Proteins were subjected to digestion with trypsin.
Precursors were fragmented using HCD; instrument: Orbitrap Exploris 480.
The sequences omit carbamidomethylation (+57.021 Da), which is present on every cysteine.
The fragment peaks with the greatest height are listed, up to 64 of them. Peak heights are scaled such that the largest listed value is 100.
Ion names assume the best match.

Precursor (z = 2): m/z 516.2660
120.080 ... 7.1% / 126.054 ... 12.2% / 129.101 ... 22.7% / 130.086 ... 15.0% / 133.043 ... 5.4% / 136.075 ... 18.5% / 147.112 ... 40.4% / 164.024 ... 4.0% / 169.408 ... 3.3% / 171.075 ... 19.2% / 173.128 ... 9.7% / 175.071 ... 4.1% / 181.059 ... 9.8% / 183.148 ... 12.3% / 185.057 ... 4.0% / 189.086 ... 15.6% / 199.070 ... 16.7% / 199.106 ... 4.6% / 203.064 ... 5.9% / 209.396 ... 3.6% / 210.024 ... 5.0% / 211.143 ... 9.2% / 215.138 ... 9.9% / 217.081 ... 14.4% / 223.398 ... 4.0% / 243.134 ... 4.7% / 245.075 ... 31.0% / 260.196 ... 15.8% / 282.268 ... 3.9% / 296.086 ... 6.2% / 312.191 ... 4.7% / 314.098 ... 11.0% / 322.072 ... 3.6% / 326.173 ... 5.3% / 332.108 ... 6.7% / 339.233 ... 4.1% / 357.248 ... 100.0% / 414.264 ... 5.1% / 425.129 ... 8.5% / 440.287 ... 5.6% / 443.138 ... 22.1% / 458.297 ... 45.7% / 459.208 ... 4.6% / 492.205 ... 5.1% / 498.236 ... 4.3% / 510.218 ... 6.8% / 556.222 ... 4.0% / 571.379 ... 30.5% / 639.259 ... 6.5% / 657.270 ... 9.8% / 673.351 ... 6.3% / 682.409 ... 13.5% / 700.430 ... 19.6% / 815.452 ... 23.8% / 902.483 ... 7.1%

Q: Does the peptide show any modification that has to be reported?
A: No reportable modification.

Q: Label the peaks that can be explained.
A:
y1 +K: 147.112
y2 +L: 260.196
y3 +P: 357.248
y4 +T: 458.297
y5 +L: 571.379
y7 +DE: 815.452
y8 +S: 902.483
b2 +ES: 217.081
b3 +D: 332.108
y1-H2O: 129.101
y1-NH3: 130.086
y4-H2O: 440.287
y6-H2O: 682.409
b2-H2O: 199.070
b3-H2O: 314.098
b4-H2O: 443.138
b5-H2O: 556.222
b6-H2O: 657.270
a2: 189.086
internal SD-CO: 175.071
internal PL-CO: 183.148
internal SD-H2O: 185.057
internal TP: 199.106
internal SD: 203.064
internal PL: 211.143
internal LT: 215.138
internal EL: 243.134
internal DE: 245.075
internal LTP: 312.191
internal DELT: 459.208

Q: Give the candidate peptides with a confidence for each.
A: {"ESDELTPLK": "99%"}

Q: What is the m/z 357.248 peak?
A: That peak, m/z 357.248, is y3: the last 3 residues (PLK), charge 1+.